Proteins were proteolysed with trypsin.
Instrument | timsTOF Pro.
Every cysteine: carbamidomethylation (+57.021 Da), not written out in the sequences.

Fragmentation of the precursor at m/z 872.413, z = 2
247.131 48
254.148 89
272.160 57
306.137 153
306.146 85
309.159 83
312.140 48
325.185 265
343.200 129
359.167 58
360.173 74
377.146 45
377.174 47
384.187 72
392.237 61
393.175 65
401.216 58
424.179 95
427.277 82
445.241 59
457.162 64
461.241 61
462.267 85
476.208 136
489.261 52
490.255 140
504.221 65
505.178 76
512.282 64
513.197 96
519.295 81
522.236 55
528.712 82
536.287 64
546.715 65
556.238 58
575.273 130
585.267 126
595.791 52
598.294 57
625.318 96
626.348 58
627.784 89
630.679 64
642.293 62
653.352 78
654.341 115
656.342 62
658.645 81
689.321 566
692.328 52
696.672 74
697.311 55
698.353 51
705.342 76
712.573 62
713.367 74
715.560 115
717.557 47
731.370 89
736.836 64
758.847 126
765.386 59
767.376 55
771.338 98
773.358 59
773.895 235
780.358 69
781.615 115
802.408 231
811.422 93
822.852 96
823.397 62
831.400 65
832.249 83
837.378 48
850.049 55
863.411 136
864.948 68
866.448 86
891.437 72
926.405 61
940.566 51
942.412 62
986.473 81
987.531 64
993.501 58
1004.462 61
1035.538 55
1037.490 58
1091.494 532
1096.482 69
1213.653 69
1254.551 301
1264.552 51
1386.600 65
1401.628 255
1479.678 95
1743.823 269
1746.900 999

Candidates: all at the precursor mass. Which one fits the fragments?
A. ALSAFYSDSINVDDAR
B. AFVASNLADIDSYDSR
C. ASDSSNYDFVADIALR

Final answer: A, ALSAFYSDSINVDDAR. b and y ions that find a matching peak: 14 for A, 1 for B and 0 for C.

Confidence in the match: secure, 99%
Peak labels:
b3-H2O 254.148
b3 272.160
internal SAF 306.146
b4-H2O 325.185
b4 343.200
y4 476.208
internal FYSD 513.197
y5 575.273
y11++ 627.784
y6 689.321
y13++ 736.836
y14-H2O++ 771.338
y14++ 780.358
y7 802.408
b8-H2O 837.378
precursor-H2O++ 863.411
b9 942.412
y9 1004.462
b10-H2O 1037.490
y10 1091.494
y11 1254.551
y12 1401.628
precursor 1743.823